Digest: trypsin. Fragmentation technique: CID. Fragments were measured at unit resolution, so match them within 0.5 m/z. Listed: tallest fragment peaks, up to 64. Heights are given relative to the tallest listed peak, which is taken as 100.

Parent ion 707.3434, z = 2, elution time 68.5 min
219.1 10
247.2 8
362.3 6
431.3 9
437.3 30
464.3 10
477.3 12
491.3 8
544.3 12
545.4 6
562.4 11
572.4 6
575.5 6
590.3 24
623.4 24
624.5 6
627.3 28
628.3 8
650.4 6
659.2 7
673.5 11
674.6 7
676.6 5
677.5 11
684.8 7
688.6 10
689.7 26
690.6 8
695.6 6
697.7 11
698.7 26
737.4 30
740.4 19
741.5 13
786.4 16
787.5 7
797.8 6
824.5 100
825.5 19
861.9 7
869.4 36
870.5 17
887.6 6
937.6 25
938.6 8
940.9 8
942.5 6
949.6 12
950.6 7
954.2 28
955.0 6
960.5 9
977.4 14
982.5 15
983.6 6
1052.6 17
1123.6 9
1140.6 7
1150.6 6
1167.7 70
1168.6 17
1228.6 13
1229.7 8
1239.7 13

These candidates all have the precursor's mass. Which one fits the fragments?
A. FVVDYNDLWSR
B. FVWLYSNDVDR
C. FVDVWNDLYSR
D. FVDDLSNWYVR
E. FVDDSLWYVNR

D

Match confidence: near certain
Peak annotations: [(219.1, "a2"), (247.2, "b2"), (362.3, "b3"), (437.3, "y3"), (477.3, "b4"), (562.4, "a5"), (572.4, "b5-H2O"), (590.3, "b5"), (623.4, "y4"), (624.5, "y4 13C"), (677.5, "b6"), (698.7, "p-H2O++"), (737.4, "y5"), (824.5, "y6"), (825.5, "y6 13C"), (937.6, "y7"), (938.6, "y7 13C"), (960.5, "b8-NH3"), (977.4, "b8"), (1052.6, "y8"), (1123.6, "b9-NH3"), (1140.6, "b9"), (1150.6, "y9-NH3"), (1167.7, "y9"), (1168.6, "y9 13C"), (1239.7, "b10")]